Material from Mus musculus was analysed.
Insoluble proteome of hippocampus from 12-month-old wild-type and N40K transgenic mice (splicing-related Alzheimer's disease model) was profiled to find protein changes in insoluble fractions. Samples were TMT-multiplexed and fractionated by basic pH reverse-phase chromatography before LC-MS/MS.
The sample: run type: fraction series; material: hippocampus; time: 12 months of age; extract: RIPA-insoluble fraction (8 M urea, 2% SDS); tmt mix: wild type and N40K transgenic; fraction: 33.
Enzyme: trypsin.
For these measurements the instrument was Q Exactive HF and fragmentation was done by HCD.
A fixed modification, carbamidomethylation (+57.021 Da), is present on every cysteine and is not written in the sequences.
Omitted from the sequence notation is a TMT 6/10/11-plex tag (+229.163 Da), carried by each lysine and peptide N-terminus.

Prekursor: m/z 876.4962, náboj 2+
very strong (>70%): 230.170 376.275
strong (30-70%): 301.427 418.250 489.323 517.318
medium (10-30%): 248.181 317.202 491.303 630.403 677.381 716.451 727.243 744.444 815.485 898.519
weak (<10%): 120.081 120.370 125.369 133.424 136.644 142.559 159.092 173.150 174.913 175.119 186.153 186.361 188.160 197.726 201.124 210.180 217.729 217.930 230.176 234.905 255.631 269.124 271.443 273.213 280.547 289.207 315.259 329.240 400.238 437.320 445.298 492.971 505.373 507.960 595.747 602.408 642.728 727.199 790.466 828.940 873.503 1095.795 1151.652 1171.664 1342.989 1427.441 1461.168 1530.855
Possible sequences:
1) STVINAM[Oxidation]LWDK: 0.99
PTMs: oxidation on M7
Molecular formula: C73[13C]8H132N16[15N]2O22S
Calculated mass: 1750.9693 Da
Share of listed intensity explained: 65%
Cleavages seen: 10 of 10
From protein: Mitofusin-2 (Mfn2, Q80U63)
Protein positions: 110-120
Observed mass: 1750.978 Da
Stretches of unproven order: none
Annotation: y1 at 376.275, y2 at 491.303, y3 at 677.381, y4 at 790.466, b1 at 317.202, b2 at 418.250, b3 at 517.318, b4 at 630.403, b5 at 744.444, b6 at 815.485, y5-64 at 873.503, y8-64 at 1171.664, b2-18 at 400.238, b7-64 at 898.519, a1 at 289.207, a3 at 489.323, a4 at 602.408, a5 at 716.451, int. TV at 201.124, W immonium at 159.092, cleaved tag at 230.170